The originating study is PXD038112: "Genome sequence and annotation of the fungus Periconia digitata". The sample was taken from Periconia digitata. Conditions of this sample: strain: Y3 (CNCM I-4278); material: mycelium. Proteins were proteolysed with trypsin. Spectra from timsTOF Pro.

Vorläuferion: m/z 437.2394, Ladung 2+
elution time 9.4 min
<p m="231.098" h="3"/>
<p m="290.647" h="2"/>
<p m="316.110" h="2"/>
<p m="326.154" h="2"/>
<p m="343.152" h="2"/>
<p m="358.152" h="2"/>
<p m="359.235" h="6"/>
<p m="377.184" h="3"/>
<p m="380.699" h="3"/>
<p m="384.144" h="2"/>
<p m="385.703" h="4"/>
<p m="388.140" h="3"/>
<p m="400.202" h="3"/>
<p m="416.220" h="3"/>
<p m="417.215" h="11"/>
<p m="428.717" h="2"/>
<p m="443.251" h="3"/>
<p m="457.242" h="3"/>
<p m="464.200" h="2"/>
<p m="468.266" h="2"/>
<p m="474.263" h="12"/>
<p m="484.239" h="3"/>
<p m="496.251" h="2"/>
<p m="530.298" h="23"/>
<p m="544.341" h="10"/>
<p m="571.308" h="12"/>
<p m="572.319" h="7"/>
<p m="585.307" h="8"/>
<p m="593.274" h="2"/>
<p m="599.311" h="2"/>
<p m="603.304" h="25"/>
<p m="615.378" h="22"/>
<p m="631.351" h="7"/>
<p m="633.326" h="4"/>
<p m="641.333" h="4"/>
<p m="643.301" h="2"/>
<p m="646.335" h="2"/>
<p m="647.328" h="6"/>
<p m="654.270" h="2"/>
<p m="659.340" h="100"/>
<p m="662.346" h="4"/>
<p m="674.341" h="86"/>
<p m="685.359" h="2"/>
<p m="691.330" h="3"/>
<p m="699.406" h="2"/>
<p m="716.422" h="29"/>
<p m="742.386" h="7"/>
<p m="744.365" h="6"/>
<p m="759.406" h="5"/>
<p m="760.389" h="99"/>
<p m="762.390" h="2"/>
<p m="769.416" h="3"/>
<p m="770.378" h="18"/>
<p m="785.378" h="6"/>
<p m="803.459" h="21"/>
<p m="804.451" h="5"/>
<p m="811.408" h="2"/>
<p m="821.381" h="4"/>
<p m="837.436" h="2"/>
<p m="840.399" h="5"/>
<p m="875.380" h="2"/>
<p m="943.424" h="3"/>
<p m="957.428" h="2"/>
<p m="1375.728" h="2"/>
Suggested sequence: LTELNQR (probable, 95%)
Formula: C36H64N12O13
Monoisotopic mass: 872.4716 Da
Precursor mass error: -8.4 ppm
Share of listed intensity explained: 41%
Bonds covered: 5 of 6
Protein: Guanine nucleotide-binding protein subunit gamma (PDIGIT_LOCUS10069, A0A9W4XMF5)
Taxon: Periconia digitata
Observed mass: 872.464 Da
Ion assignments:
| m/z | ion |
|---|---|
| 380.699 | y6++ |
| 417.215 | y3 |
| 530.298 | y4 |
| 571.308 | b5 |
| 641.333 | y5-H2O |
| 659.340 | y5 |
| 742.386 | y6-H2O |
| 760.389 | y6 |